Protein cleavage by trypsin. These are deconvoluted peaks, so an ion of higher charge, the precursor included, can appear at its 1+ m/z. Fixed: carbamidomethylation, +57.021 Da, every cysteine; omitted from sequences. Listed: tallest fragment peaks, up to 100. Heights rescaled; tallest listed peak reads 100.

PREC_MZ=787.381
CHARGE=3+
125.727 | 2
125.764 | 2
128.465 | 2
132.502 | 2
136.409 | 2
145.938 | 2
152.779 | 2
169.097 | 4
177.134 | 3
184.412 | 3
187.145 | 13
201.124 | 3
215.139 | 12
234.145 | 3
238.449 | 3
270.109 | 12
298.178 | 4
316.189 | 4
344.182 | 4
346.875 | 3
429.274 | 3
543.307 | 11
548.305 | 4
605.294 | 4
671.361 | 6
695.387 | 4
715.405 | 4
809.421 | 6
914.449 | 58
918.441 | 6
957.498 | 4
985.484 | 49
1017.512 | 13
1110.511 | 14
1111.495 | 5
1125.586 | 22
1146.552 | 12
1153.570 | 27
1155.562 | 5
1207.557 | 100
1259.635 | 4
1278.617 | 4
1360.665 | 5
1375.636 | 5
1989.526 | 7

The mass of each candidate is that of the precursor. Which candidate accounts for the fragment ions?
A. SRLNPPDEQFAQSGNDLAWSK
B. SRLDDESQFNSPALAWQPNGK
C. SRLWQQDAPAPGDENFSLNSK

The answer is C.

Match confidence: confident, 99%
Explained peaks:
234.145: y2
548.305: y5
809.421: y7
1110.511: y10
1207.557: y11
1278.617: y12
1375.636: y13
543.307: b4
671.361: b5
914.449: b7
985.484: b8
1153.570: b10
957.498: a8
1125.586: a10
169.097: internal AP
201.124: internal SL
270.109: internal PGD